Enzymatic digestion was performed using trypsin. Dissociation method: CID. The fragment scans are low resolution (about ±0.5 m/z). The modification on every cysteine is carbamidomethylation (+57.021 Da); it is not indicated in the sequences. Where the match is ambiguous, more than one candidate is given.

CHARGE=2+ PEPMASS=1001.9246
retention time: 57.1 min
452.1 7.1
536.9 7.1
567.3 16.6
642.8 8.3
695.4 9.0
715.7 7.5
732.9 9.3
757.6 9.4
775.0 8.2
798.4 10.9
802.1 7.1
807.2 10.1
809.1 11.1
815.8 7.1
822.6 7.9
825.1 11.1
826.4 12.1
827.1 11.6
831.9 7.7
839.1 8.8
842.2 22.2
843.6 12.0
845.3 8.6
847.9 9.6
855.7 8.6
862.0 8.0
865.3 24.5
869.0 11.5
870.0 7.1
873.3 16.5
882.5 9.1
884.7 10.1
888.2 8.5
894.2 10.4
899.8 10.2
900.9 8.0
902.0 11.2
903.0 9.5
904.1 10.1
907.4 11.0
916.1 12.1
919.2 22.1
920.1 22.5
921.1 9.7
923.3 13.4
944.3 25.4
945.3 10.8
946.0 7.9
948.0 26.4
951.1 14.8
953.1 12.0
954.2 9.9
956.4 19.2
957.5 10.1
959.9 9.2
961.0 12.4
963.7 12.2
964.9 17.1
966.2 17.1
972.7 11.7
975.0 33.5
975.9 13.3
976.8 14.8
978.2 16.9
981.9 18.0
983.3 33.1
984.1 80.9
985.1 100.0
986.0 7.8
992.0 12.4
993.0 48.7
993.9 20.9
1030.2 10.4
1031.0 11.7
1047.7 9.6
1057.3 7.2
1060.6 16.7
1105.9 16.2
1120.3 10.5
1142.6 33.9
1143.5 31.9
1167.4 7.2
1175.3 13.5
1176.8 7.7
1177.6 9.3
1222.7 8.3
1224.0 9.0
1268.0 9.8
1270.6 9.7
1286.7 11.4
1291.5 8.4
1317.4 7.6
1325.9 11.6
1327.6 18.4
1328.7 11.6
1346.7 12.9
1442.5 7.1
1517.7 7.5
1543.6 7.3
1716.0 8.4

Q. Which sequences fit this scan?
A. QESDTDGQWNFQDGTFK, 99%

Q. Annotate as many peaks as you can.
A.
452.1: y4
567.3: y5
695.4: y6
956.4: y8
957.5: y8 iso1
993.0: precursor-H2O++
1142.6: y9
1270.6: y10
1291.5: b11-NH3
1327.6: y11
1328.7: y11 iso1
1442.5: y12
1543.6: y13

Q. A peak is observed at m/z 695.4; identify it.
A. mz=695.4; ion=y6; description=the last 6 residues (QDGTFK), charge 1+

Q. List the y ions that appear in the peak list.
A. y4, y5, y6, y8, y9, y10, y11, y12 and y13.